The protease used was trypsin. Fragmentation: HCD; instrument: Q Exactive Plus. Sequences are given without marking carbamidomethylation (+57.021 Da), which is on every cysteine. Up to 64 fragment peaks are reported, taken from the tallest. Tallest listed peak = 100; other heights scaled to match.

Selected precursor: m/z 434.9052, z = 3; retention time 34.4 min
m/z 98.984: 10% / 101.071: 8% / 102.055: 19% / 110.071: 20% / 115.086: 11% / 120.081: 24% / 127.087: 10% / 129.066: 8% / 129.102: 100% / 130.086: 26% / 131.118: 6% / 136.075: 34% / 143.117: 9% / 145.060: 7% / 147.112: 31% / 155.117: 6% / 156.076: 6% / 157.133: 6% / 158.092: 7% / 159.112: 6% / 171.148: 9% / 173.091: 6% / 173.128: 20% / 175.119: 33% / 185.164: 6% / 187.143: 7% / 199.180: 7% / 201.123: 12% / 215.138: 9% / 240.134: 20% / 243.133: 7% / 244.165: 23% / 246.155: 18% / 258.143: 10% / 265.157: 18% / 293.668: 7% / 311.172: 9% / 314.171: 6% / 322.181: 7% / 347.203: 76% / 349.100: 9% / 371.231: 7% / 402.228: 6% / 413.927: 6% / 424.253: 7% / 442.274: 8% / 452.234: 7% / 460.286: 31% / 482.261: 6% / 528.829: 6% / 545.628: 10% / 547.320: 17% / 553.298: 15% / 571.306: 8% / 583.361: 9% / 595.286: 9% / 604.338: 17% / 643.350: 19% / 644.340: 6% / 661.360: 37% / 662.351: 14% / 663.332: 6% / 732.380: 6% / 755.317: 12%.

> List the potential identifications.
EKIEAAGGSLTAR
ID confidence: 99%

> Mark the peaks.
175.119,y1
246.155,y2
347.203,y3
460.286,y4
547.320,y5
604.338,y6
661.360,y7
258.143,b2
371.231,b3
571.306,b5
158.092,y1-NH3
442.274,y4-H2O
265.157,y5-H2O^2
293.668,y6-H2O^2
643.350,y7-H2O
644.340,y7-NH3
322.181,y7-H2O^2
240.134,b2-H2O
482.261,b4-H2O
553.298,b5-H2O
102.055,a1
101.071,AG-CO internal
129.066,AG internal
145.060,GS internal
173.091,TA internal
173.128,SL-CO internal
187.143,LT-CO internal
201.123,SL internal
215.138,LT internal
243.133,IE internal
314.171,IEA internal

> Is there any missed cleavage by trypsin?
1, namely after K2.